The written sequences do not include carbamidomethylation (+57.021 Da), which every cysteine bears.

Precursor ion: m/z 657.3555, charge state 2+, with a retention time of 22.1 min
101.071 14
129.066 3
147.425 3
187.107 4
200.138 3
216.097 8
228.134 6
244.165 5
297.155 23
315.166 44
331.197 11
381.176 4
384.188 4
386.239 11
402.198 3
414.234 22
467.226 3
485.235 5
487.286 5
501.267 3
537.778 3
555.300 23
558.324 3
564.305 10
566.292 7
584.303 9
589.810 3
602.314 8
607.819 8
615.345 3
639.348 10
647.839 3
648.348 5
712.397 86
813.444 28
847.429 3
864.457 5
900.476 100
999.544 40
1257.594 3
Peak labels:
imm Q 101.071
int. GA 129.066
b(2) 187.107
int. QV-CO 200.138
int. SQ 216.097
int. QV 228.134
y(2) 244.165
b(3)-H2O 297.155
b(3) 315.166
y(3) 331.197
a(4) 386.239
int. SQVS 402.198
b(4) 414.234
y(5) 487.286
b(5) 501.267
y(12)-H2O(2+) 555.300
y(6) 558.324
y(12)(2+) 564.305
b(6)-H2O 584.303
b(6) 602.314
y(13)(2+) 607.819
y(7) 615.345
parent-H2O(2+) 648.348
y(8) 712.397
y(9) 813.444
y(10) 900.476
y(11) 999.544
Top candidate: VSQVSTPGAGVSPK - 99%
Modified residues: none
Formula: C56H96N16O20
Calculated mass: 1312.6987 Da
Error: -1.7 ppm
Explained intensity: 90%
Bonds covered: 11 of 13
Measured neutral mass: 1312.696 Da

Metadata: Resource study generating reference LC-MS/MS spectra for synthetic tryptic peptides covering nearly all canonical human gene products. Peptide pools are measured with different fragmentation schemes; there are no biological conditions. For these spectra the fragmentation method was HCD. Sample: chemically synthesised peptides.